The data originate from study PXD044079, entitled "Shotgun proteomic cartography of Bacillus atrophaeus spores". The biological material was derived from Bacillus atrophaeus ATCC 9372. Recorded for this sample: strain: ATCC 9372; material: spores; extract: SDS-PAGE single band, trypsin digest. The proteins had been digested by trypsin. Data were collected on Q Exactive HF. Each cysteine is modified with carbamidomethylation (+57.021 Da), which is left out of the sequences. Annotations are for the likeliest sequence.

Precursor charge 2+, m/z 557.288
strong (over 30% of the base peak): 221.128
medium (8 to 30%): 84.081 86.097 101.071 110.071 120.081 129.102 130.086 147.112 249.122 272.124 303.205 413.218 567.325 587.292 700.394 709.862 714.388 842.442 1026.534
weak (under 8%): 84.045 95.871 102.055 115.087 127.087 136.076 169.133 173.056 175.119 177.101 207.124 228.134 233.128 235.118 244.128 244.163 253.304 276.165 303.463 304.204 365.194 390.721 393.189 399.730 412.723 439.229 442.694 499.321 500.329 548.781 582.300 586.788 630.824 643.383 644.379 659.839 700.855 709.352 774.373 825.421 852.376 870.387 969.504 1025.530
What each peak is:
y1+: 147.112
y4+: 567.325
y5+: 714.388
y6+: 842.442
b2+: 173.056
b3+: 272.124
y1-H2O+: 129.102
y1-NH3+: 130.086
y6-NH3+: 825.421
y6-H2O++: 412.723
y6-NH3++: 413.218
a3+: 244.128
prec-NH3++: 548.781
immonium Q-NH3: 84.045
immonium K-NH3: 84.081
immonium Q: 101.071
immonium F: 120.081
immonium Y: 136.076
Best candidate: DGVQFYTRK
Reliability: 99%
Mods: none | Molecular formula: C50H76N14O15 | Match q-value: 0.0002 | Protein: Malonate-semialdehyde dehydrogenase (iolA, A0ABN3Z6U2) | Organism: Bacillus atrophaeus | Order not shown by the fragments: D1-G2, Y6-R8